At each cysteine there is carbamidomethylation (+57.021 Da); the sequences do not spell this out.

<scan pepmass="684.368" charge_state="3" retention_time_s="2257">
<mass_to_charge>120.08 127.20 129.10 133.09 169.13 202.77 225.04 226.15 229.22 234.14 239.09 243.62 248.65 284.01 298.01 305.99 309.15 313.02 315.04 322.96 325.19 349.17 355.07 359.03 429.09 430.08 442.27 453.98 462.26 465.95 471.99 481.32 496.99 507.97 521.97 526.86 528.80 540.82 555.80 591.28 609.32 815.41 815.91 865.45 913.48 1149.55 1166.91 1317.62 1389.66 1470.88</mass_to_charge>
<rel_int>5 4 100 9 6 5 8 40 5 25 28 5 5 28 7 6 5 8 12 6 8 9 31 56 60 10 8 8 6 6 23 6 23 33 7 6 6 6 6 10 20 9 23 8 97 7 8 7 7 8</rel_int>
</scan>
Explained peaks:
- 234.14: y2 +SK
- 349.17: y3 +D
- 462.26: y4 +I
- 609.32: y5 +F
- 1317.62: y12
- 815.41: y16++
- 913.48: y18++ +PV
- 226.15: b2 +PK
- 528.80: b11++
- 129.10: y1-H2O
- 325.19: int. PVGA
- 120.08: imm F
First choice: PKPVGALAGHQDGITFIDSK (highly likely)
Mods: none
Explained intensity: 40%
Bond coverage: 8 of 19
Source protein: DDB1- and CUL4-associated factor 11 (DCAF11, Q8TEB1)
Location: 345-364
Precursor neutral mass: 2050.082 Da

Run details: Derived from Homo sapiens. Ions fragmented via HCD.